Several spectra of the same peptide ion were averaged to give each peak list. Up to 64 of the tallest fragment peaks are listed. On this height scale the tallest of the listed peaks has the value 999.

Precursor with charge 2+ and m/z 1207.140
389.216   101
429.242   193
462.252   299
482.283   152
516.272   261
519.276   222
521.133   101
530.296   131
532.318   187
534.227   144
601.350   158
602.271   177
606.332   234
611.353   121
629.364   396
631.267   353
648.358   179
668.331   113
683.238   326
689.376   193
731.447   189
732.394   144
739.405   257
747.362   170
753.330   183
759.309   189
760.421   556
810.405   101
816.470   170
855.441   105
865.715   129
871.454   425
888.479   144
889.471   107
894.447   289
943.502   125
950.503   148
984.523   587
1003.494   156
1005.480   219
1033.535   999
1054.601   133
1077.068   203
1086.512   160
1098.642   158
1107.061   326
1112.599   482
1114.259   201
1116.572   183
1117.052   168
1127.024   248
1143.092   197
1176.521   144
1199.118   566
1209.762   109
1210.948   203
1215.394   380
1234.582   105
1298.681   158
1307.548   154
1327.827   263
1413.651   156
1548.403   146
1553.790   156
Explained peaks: y4 = 462.252, y5 = 519.276, y7 = 689.376, y8 = 760.421, y9 = 889.471, y10 = 1003.494, y11 = 1116.572, y20^2 = 1033.535, y21^2 = 1107.061, b5 = 516.272, b6 = 629.364, b8 = 871.454, b9 = 984.523, b10 = 1112.599, b6-H2O = 611.353, b7-H2O = 739.405, int FPAL = 429.242
Best candidate: VTFPALQNIQNALNEAGLGDTVK - near certain, 99%
Modified residues: none | Calculated monoisotopic mass: 2412.2649 Da | Share of listed intensity explained: 40%

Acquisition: This one is from Zea mays. Fragmentation was carried out by CID.